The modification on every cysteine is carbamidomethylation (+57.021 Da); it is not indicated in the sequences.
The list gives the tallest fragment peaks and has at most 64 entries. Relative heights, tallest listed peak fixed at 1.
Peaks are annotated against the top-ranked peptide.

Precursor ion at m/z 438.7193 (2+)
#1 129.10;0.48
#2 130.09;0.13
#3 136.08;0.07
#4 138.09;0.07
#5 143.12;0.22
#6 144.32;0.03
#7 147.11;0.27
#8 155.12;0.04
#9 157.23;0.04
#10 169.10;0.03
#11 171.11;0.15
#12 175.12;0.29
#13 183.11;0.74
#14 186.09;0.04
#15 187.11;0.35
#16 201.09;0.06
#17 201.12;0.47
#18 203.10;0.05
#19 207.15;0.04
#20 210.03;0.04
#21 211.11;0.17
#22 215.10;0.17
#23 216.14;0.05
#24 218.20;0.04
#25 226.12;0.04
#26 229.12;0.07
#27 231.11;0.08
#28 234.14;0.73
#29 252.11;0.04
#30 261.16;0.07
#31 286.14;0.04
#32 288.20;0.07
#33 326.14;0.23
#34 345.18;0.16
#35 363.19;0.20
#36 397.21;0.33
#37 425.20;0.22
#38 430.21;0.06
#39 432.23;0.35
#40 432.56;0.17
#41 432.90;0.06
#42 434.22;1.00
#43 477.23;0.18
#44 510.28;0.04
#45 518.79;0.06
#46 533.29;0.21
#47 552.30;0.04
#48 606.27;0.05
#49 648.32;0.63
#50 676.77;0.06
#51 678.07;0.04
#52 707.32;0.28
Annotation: 147.11 (y1 +K) | 234.14 (y2 +S) | 363.19 (y3 +E) | 434.22 (y4 +A) | 533.29 (y5 +V) | 648.32 (y6 +D) | 229.12 (b2 +EV) | 129.10 (y1-H2O) | 130.09 (y1-NH3) | 216.14 (y2-H2O) | 345.18 (y3-H2O) | 211.11 (b2-H2O) | 326.14 (b3-H2O) | 425.20 (b4-H2O) | 201.12 (a2) | 143.12 (int(VA-CO)) | 171.11 (int(VA)) | 187.11 (int(VD-CO)) | 201.09 (int(AE)) | 215.10 (int(VD)) | 286.14 (int(DVA))
Best candidate: EVDVAESK
Reliability: secure, 99%
Formula: C36H61N9O16
Monoisotopic mass: 875.4236 Da
Bond coverage: 6 of 7
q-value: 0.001
Species: Dictyostelium discoideum

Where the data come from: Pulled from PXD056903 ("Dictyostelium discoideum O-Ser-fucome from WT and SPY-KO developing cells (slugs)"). This sample is of Dictyostelium discoideum origin. Conditions of this sample: strain: AX3; genotype: wild type; treatment: immunoprecipitation with anti-O-Ser-fucose antibody; extract: anti-FOS immunoprecipitate. Peptides were generated by digestion with trypsin. Mass spectrometer Q Exactive Plus, fragmentation HCD.